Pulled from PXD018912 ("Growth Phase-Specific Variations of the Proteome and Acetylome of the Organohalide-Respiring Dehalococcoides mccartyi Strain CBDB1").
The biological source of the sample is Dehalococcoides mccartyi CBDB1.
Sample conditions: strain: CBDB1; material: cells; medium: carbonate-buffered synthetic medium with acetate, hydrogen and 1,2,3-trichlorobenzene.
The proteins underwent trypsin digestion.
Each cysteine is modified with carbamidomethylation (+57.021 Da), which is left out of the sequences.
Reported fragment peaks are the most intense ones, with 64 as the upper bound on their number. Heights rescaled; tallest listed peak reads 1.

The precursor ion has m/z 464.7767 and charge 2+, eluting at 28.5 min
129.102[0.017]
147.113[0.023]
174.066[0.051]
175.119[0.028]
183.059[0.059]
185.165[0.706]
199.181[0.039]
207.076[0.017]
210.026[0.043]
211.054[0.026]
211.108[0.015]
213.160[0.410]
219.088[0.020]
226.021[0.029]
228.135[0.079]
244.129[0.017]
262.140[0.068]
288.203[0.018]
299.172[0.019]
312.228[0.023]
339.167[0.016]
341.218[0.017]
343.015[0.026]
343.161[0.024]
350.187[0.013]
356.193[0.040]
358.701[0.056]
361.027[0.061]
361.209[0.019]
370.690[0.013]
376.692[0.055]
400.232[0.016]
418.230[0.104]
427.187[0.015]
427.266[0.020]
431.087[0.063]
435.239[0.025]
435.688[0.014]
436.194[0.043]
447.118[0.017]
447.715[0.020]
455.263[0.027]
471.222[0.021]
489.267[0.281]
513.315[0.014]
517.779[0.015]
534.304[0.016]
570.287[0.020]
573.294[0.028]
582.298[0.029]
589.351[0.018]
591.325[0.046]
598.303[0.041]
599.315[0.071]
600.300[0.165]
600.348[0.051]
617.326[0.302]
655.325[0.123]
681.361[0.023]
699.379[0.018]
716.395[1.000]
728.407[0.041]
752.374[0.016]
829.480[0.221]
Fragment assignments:
mz,ion
716.395,y7
185.165,a2
213.160,b2
617.326,y6
489.267,y5
829.480,y8
600.300,y6-NH3
418.230,y4
228.135,VQ internal
599.315,y6-H2O
262.140,y2
358.701,y7++
356.193,VQAG internal
343.161,AGVD internal
147.113,y1
312.228,b3
299.172,VQA internal
361.209,y3
341.218,LVQ internal
244.129,y2-H2O
129.102,y1-H2O
350.187,y7-NH3++
Possible sequences:
1) VLVQAGVDK 99%
Modifications: none
Chemical formula: C41H73N11O13
Monoisotopic mass: 927.5389 Da
Explained intensity: 74%
From protein: Small ribosomal subunit protein uS13 (rpsM, Q3ZZP9)
Position in protein: 33-41
Species: Dehalococcoides mccartyi
Neutral mass: 927.539 Da
Order not fixed by the main ion series: none